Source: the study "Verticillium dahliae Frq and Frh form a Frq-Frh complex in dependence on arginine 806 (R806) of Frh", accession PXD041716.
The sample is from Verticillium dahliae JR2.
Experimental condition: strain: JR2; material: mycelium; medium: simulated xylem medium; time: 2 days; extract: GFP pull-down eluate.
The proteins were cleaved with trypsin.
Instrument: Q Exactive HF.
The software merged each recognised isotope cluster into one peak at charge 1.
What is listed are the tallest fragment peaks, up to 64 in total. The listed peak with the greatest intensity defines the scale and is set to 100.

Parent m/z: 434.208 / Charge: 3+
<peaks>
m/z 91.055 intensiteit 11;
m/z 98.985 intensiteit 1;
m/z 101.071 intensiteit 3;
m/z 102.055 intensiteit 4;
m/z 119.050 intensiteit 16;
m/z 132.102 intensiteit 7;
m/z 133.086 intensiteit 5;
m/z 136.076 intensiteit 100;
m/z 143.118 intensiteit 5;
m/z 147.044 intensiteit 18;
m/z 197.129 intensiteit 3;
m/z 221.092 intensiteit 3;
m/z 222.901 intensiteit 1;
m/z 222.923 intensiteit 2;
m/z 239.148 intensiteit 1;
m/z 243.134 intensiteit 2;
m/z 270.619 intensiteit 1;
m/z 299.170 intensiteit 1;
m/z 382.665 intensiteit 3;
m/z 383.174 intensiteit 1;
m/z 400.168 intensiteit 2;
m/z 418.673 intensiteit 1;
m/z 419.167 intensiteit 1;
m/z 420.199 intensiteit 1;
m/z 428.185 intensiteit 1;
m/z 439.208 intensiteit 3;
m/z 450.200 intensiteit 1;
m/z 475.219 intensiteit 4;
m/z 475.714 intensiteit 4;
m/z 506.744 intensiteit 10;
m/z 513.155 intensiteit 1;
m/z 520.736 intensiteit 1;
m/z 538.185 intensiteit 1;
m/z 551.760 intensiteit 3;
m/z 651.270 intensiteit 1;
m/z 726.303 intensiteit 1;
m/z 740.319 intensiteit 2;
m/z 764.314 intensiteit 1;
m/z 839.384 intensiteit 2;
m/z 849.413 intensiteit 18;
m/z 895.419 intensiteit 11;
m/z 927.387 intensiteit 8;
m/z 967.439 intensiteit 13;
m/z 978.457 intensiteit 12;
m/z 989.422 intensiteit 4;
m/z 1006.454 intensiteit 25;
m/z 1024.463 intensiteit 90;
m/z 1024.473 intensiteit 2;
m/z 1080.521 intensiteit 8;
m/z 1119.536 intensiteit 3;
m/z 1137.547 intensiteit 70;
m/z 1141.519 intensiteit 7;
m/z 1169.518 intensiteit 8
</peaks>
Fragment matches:
m/z 132.102: y1+ +L
m/z 740.319: y7+
m/z 839.384: y8+ +V
m/z 967.439: y9+ +Q
m/z 1080.521: y10+ +L
m/z 1137.547: y11+ +G
m/z 221.092: b2+ +YG
m/z 927.387: b9+
m/z 1169.518: b11+ +LE
m/z 243.134: y2-H2O+
m/z 651.270: y6-H2O+
m/z 1119.536: y11-H2O+
m/z 1141.519: a11+
m/z 299.170: int(GLQ)
m/z 101.071: imm. Q
m/z 102.055: imm. E
m/z 136.076: imm. Y
Candidate peptides:
1. YGLQVAEAGLEL and a calcium ion in place of two protons (+37.947 Da), position not fixed by the fragments | good, 90%
Protein's organism: Verticillium dahliae